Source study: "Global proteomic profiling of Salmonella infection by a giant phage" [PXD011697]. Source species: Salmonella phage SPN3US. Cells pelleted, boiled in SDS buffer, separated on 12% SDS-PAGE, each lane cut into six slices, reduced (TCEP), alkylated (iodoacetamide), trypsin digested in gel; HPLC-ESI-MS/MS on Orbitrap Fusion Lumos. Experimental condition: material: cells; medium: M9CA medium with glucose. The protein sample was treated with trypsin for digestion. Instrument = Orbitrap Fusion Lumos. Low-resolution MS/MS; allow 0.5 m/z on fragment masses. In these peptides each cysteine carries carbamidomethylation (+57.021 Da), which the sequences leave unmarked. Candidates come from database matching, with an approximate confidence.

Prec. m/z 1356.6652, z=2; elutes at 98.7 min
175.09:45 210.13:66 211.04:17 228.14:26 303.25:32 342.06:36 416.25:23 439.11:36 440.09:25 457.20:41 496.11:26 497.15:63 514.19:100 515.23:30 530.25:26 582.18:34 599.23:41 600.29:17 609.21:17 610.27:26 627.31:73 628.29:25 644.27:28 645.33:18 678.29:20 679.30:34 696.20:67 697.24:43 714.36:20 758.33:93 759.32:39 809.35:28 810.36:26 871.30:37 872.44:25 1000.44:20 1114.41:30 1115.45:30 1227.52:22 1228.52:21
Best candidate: [+42.0106]-NANDGISIAQTTEGALNEINNNLQR (85%)
Chemical formula: C110H182N36O44 | Intensity explained: 81%
Fragment ions: 175.09 [y1]; 303.25 [y2]; 416.25 [y3]; 530.25 [y4]; 644.27 [y5]; 758.33 [y6]; 871.30 [y7]; 1000.44 [y8]; 1114.41 [y9]; 1227.52 [y10]; 678.29 [y12^2+]; 228.14 [b2]; 342.06 [b3]; 457.20 [b4]; 514.19 [b5]; 627.31 [b6]; 714.36 [b7]; 210.13 [b2-H2O]; 439.11 [b4-H2O]; 496.11 [b5-H2O]; 497.15 [b5-NH3]; 609.21 [b6-H2O]; 610.27 [b6-NH3]; 696.20 [b7-H2O]; 809.35 [b8-H2O]; 599.23 [a6]; 515.23 [b5 iso1]; 628.29 [b6 iso1]; 759.32 [y6 iso1]; 872.44 [y7 iso1]